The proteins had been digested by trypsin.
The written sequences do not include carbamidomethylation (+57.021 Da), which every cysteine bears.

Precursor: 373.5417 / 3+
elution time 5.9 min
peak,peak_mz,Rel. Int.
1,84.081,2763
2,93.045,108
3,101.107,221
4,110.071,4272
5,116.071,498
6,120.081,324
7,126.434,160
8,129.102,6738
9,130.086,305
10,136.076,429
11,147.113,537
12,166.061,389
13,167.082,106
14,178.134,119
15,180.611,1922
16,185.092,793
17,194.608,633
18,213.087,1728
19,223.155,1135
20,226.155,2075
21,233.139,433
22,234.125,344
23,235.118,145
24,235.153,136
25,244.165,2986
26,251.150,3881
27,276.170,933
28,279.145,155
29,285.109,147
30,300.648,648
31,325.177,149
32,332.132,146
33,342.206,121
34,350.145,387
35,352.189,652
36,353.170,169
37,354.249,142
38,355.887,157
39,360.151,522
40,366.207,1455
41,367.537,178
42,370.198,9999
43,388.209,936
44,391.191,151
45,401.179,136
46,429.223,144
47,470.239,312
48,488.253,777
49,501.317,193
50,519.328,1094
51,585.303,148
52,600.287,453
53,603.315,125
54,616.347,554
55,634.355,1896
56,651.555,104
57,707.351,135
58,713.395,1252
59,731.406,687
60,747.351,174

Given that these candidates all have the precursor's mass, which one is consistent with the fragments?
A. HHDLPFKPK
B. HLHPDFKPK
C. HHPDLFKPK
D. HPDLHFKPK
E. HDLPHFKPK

Choice B (HLHPDFKPK). Count the b and y ions that match: 6 for A, 12 for B, 6 for C, 8 for D and 6 for E.

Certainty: very strong, 99%
Ions assigned: 84.081 [imm K-NH3], 101.107 [imm K], 110.071 [imm H], 120.081 [imm F], 129.102 [y1-H2O], 130.086 [y1-NH3], 147.113 [y1], 185.092 [internal PD-CO], 194.608 [b3++], 213.087 [internal PD], 223.155 [a2], 226.155 [y2-H2O], 233.139 [b2-H2O], 235.118 [internal HP], 244.165 [y2], 251.150 [b2], 276.170 [internal FK], 300.648 [b5++], 350.145 [internal HPD], 354.249 [y3-H2O], 366.207 [y6++], 367.537 [precursor-H2O+++], 370.198 [b3-H2O], 388.209 [b3], 429.223 [b7-H2O++], 488.253 [internal PDFK], 501.317 [y4-H2O], 519.328 [y4], 585.303 [internal PDFKP], 600.287 [b5], 616.347 [y5-H2O], 634.355 [y5], 713.395 [y6-H2O], 731.406 [y6], 747.351 [b6]